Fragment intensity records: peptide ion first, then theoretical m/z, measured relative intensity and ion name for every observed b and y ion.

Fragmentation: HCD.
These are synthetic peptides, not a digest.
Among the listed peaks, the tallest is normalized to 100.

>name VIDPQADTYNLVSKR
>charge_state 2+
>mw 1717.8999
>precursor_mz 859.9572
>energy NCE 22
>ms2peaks
175.119; 2 <y(1)>
213.160; 1 <b(2)>
328.187; 2 <b(3)>
390.246; 4 <y(3)>
489.314; 1 <y(4)>
553.298; 1 <b(5)>
624.335; 2 <b(6)>
696.367; 100 <y(12) 2+>
716.441; 2 <y(6)>
739.362; 3 <b(7)>
753.881; 28 <y(13) 2+>
810.423; 3 <y(14) 2+>
879.505; 2 <y(7)>
980.552; 4 <y(8)>
1095.579; 5 <y(9)>
1166.616; 4 <y(10)>
1294.675; 1 <y(11)>
1391.728; 3 <y(12)>
1506.755; 2 <y(13)>

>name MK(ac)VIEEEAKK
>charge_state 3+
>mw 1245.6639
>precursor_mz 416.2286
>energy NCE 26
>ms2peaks
147.113; 19 <y(1)>
173.626; 7 <y(3) 2+>
238.147; 5 <y(4) 2+>
275.208; 12 <y(2)>
302.153; 78 <b(2)>
302.669; 8 <y(5) 2+>
322.178; 2 <b(5) 2+>
346.245; 35 <y(3)>
367.190; 5 <y(6) 2+>
401.222; 100 <b(3)>
423.732; 24 <y(7) 2+>
473.266; 52 <y(8) 2+>
475.287; 43 <y(4)>
514.306; 46 <b(4)>
558.319; 56 <y(9) 2+>
604.330; 51 <y(5)>
643.348; 18 <b(5)>
733.373; 60 <y(6)>
772.391; 6 <b(6)>
846.457; 33 <y(7)>
901.434; 1 <b(7)>
945.525; 4 <y(8)>

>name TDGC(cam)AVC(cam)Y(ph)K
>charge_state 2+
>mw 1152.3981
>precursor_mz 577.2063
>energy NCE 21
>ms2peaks
147.113; 12 <y(1)>
217.082; 58 <b(2)>
274.103; 14 <b(3)>
390.142; 17 <y(2)>
434.134; 26 <b(4)>
440.658; 9 <y(6) 2+>
469.169; 64 <y(7) 2+>
505.171; 17 <b(5)>
526.682; 22 <y(8) 2+>
550.173; 87 <y(3)>
604.240; 24 <b(6)>
649.242; 64 <y(4)>
720.279; 75 <y(5)>
764.270; 3 <b(7)>
880.309; 20 <y(6)>
937.331; 100 <y(7)>
1007.300; 3 <b(8)>
1052.358; 9 <y(8)>

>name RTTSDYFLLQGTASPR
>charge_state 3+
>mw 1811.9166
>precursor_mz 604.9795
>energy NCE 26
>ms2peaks
175.119; 4 <y(1)>
272.172; 10 <y(2)>
358.688; 6 <y(7) 2+>
359.204; 19 <y(3)>
430.241; 14 <y(4)>
436.201; 11 <b(7) 2+>
492.743; 23 <b(8) 2+>
531.289; 17 <y(5)>
549.285; 16 <b(9) 2+>
561.263; 11 <b(5)>
588.310; 99 <y(6)>
641.825; 5 <b(11) 2+>
716.369; 81 <y(7)>
724.326; 41 <b(6)>
829.453; 29 <y(8)>
871.394; 93 <b(7)>
942.537; 4 <y(9)>
984.479; 100 <b(8)>
1097.563; 29 <b(9)>

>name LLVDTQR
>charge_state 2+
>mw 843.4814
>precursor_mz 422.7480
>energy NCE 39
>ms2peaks
175.119; 54 <y(1)>
227.175; 23 <b(2)>
303.178; 7 <y(2)>
404.225; 97 <y(3)>
519.252; 53 <y(4)>
618.321; 100 <y(5)>
731.405; 27 <y(6)>

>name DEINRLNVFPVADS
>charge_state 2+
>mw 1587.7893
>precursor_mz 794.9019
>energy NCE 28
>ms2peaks
221.077; 7 <y(2)>
245.077; 5 <b(2)>
292.114; 7 <y(3)>
391.182; 2 <y(4)>
428.220; 3 <b(7) 2+>
477.754; 12 <b(8) 2+>
488.235; 85 <y(5)>
551.288; 11 <b(9) 2+>
599.814; 17 <b(10) 2+>
628.305; 4 <b(5)>
635.304; 33 <y(6)>
649.349; 3 <b(11) 2+>
684.867; 3 <b(12) 2+>
741.389; 4 <b(6)>
855.432; 8 <b(7)>
954.500; 45 <b(8)>
1101.569; 100 <b(9)>
1231.643; 2 <y(11)>
1297.690; 13 <b(11)>
1368.727; 4 <b(12)>

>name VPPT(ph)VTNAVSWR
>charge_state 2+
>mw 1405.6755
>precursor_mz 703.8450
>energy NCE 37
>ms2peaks
175.119; 100 <y(1)>
197.128; 92 <b(2)>
448.230; 49 <y(3)>
547.299; 26 <y(4)>
618.336; 36 <y(5)>
654.311; 82 <y(11) 2+>
732.379; 78 <y(6)>
932.495; 15 <y(8)>
1210.562; 46 <y(10)>

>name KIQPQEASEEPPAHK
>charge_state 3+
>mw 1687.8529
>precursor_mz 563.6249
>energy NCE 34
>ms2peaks
147.113; 9 <y(1)>
242.186; 3 <b(2)>
275.161; 15 <y(5) 2+>
284.172; 13 <y(2)>
298.182; 3 <b(5) 2+>
355.209; 3 <y(3)>
362.703; 4 <b(6) 2+>
370.245; 30 <b(3)>
398.222; 2 <b(7) 2+>
404.203; 3 <y(7) 2+>
441.738; 2 <b(8) 2+>
447.719; 2 <y(8) 2+>
452.262; 22 <y(4)>
467.298; 2 <b(4)>
549.314; 100 <y(5)>
595.356; 11 <b(5)>
678.357; 8 <y(6)>
724.399; 23 <b(6)>
795.436; 11 <b(7)>
807.400; 7 <y(7)>
882.468; 5 <b(8)>
894.432; 17 <y(8)>
965.469; 5 <y(9)>
1011.511; 10 <b(9)>
1094.511; 4 <y(10)>
1140.553; 4 <b(10)>
1319.623; 1 <y(12)>